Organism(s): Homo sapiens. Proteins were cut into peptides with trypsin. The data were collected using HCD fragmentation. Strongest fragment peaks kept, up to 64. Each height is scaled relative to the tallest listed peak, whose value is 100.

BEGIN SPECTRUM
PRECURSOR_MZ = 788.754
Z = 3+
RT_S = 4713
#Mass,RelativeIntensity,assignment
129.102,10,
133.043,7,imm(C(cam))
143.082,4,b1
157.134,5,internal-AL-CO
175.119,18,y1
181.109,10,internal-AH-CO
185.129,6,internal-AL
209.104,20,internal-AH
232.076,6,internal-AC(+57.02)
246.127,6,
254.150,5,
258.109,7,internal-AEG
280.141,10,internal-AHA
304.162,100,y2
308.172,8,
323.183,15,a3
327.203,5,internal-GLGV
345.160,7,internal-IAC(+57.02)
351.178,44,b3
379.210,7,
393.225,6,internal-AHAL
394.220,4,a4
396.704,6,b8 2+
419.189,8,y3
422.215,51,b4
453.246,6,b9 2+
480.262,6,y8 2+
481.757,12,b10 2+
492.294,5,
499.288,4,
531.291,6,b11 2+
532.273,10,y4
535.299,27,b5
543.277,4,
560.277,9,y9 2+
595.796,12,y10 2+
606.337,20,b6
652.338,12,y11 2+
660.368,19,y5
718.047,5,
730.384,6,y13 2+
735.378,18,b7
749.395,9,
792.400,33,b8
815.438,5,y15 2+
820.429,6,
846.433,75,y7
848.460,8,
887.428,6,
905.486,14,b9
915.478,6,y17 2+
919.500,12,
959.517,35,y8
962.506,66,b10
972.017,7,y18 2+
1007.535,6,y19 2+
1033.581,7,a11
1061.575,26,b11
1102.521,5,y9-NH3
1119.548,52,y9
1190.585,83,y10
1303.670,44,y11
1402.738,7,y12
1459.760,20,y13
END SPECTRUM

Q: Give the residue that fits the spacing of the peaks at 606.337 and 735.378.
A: The match is glutamate (E): gap 129.041, residue mass 129.043.

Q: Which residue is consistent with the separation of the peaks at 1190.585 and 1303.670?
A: The observed gap, 113.085, agrees with the residue mass of leucine or isoleucine (L/I), 113.084.

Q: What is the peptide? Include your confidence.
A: (+43.01)-VAHALAEGLGVIAC(+57.02)IGEKLDER (prob. 99%)

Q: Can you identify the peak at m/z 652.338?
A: At m/z 652.338: y11 2+, corresponding to the last 11 residues (IACIGEKLDER), charge 2+.

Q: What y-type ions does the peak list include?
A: y1, y2, y3, y4, y5, y7, y8, y9, y10, y11, y12, y13, y15, y17, y18 and y19.